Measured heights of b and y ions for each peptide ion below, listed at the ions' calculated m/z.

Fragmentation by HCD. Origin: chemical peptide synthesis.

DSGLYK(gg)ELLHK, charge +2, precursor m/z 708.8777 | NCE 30
147.113	24	y1+
203.066	9	b2+
260.088	42	b3+
284.172	47	y2+
373.172	36	b4+
397.256	24	y3+
441.264	4	y6++
510.340	20	y4+
522.795	46	y7++
536.235	8	b5+
579.338	27	y8++
607.848	52	y9++
635.825	3	b10++
639.382	41	y5+
651.364	37	y10++
778.373	9	b6+
881.520	71	y6+
907.416	6	b7+
1020.500	8	b8+
1044.584	100	y7+
1133.584	12	b9+
1157.668	8	y8+
1214.689	11	y9+
1270.643	14	b10+

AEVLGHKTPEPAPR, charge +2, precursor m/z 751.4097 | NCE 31
175.119	8	y1+
201.087	30	b2+
272.172	10	y2+
300.155	41	b3+
343.209	2	y3+
413.239	3	b4+
440.262	100	y4+
470.261	4	b5+
516.783	26	y9++
545.294	19	y10++
601.836	25	y11++
607.320	32	b6+
615.828	2	b12++
651.370	44	y12++
666.357	79	y6+
715.891	5	y13++
735.415	43	b7+
767.405	83	y7+
836.462	23	b8+
895.500	63	y8+
1032.558	24	y9+
1062.558	28	b10+
1089.580	49	y10+
1202.664	14	y11+
1230.648	6	b12+

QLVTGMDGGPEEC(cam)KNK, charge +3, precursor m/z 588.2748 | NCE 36
131.081	6	y2++
147.113	40	y1+
242.150	42	b2+
261.156	65	y2+
341.218	21	b3+
389.251	26	y3+
452.713	86	y7++
481.224	24	y8++
509.735	88	y9++
549.281	70	y4+
567.248	79	y10++
632.768	44	y11++
661.279	90	y12++
678.324	63	y5+
711.803	76	y13++
761.337	19	y14++
807.367	33	y6+
904.419	100	y7+
961.441	56	y8+
1018.462	86	y9+
1133.489	76	y10+
1264.530	7	y11+
1321.551	17	y12+

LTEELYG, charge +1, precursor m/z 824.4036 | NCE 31
215.139	33	b2+
239.103	17	y2+
344.182	15	b3+
473.224	100	b4+
586.308	12	b5+

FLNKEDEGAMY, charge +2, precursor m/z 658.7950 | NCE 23
182.081	37	y1+
261.160	11	b2+
313.122	45	y2+
375.203	3	b3+
384.159	1	y3+
441.180	2	y4+
467.219	6	b8++
502.738	27	b9++
568.258	11	b10++
570.223	1	y5+
585.261	1	y10++
632.340	2	b5+
747.367	4	b6+
876.410	8	b7+
933.431	8	b8+
942.387	3	y8+
1004.468	100	b9+
1056.430	22	y9+
1135.509	30	b10+
1169.514	2	y10+

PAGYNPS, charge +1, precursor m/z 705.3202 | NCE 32
169.097	36	b2+
203.103	86	y2+
226.119	69	b3+
317.146	38	y3+
389.182	64	b4+
503.225	100	b5+
600.278	8	b6+
608.267	8	y6+

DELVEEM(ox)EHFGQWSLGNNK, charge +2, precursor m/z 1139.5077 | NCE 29
147.113	11	y1+
245.077	68	b2+
261.156	37	y2+
358.161	100	b3+
375.199	16	y3+
432.220	79	y4+
457.229	21	b4+
545.304	42	y5+
586.272	11	b5+
632.336	53	y6+
782.354	21	y13++
818.416	32	y7+
846.875	21	y14++
911.397	26	y15++
946.474	5	y8+
960.931	21	y16++
991.392	11	b8+
1003.496	58	y9+
1081.994	11	y18++
1128.451	21	b9+
1150.564	47	y10+
1275.520	16	b10+
1287.623	32	y11+
1416.666	11	y12+
1460.600	11	b12+

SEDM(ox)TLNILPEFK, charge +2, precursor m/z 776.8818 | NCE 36
147.113	9	y1+
217.082	14	b2+
294.181	54	y2+
332.109	19	b3+
423.224	6	y3+
479.144	3	b4+
520.277	100	y4+
580.192	2	b5+
633.361	19	y5+
693.276	1	b6+
746.445	4	y6+
807.319	1	b7+
860.488	9	y7+
920.403	2	b8+
973.572	5	y8+
1074.619	3	y9+

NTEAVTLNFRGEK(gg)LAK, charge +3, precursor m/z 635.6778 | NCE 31
147.113	9	y1+
216.098	29	b2+
218.150	9	y2+
331.234	3	y3+
345.140	6	b3+
416.178	4	b4+
531.806	2	y8++
573.372	3	y4+
588.828	10	y9++
645.370	14	y10++
695.894	70	y11++
745.428	59	y12++
759.436	2	y6+
780.946	100	y13++
845.468	89	y14++
895.992	7	y15++
1062.605	2	y8+
1176.648	3	y9+
1289.732	1	y10+
1390.780	2	y11+

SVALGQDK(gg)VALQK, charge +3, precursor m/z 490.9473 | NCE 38
147.113	69	y1+
187.108	100	b2+
258.145	91	b3+
275.171	36	y2+
388.255	31	y3+
458.267	7	y7++
459.293	85	y4+
542.293	9	b10++
550.807	12	y9++
558.361	58	y5+
800.499	18	y6+
915.526	40	y7+
1043.584	10	y8+
1083.579	17	b10+
1100.606	30	y9+

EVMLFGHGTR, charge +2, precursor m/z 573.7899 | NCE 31
175.119	15	y1+
229.118	73	b2+
264.138	7	y5++
276.167	1	y2+
333.188	17	y3+
337.672	20	y6++
360.159	45	b3+
394.214	19	y7++
459.734	38	y8++
470.247	15	y4+
473.243	9	b4+
509.269	34	y9++
527.268	68	y5+
674.337	100	y6+
787.421	50	y7+
814.392	4	b7+
871.413	10	b8+
918.461	59	y8+
1017.530	2	y9+

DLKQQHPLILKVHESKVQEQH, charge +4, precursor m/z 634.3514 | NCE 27
156.077	100	y1+
375.698	14	b6++
595.672	86	y15+++
632.367	14	b16+++
726.731	29	y18+++
750.389	43	b6+
769.429	43	y19+++
893.005	29	y15++

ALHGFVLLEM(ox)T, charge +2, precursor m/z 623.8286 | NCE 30
120.066	12	y1+
185.128	3	b2+
267.101	64	y2+
322.187	24	b3+
369.719	4	b7++
379.209	13	b4+
396.144	13	y3+
426.261	7	b8++
509.228	5	y4+
526.277	31	b5+
564.299	1	b10++
622.312	3	y5+
625.346	65	b6+
738.430	100	b7+
851.514	56	b8+
980.556	51	b9+
1127.592	2	b10+

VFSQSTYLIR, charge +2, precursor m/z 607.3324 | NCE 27
175.119	7	y1+
247.144	29	b2+
288.203	4	y2+
334.176	3	b3+
401.287	5	y3+
484.264	5	y8++
557.798	4	y9++
564.350	8	y4+
665.398	13	y5+
752.430	39	y6+
880.489	15	y7+
967.521	100	y8+
1114.589	11	y9+